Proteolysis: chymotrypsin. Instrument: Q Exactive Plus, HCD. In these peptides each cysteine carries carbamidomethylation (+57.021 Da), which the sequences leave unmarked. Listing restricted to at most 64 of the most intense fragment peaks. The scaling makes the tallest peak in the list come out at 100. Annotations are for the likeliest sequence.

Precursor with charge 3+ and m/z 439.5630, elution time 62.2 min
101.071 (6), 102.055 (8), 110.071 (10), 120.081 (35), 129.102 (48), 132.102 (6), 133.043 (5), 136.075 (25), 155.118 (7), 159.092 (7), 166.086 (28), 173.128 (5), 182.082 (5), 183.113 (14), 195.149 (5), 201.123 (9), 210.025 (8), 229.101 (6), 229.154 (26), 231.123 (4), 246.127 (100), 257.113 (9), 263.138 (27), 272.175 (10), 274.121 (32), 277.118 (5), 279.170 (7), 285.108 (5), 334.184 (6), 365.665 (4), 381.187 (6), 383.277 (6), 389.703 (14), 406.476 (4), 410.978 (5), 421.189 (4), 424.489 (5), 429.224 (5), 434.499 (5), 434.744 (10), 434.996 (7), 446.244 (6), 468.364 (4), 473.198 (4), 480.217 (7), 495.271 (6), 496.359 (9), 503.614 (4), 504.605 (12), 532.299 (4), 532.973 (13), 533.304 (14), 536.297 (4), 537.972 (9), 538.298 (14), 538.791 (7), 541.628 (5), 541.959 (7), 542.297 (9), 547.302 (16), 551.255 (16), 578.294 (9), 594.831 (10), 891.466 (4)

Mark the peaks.
120.081	Imm-F
166.086	y1
263.138	y2
136.075	Imm-Y
183.113	b2-NH3
389.703	b7++
110.071	Imm-H
381.187	b7-NH3++
446.244	b8++
101.071	Imm-Q
891.466	b8
536.297	b5

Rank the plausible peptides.
KAHQANQLYPF (0.99)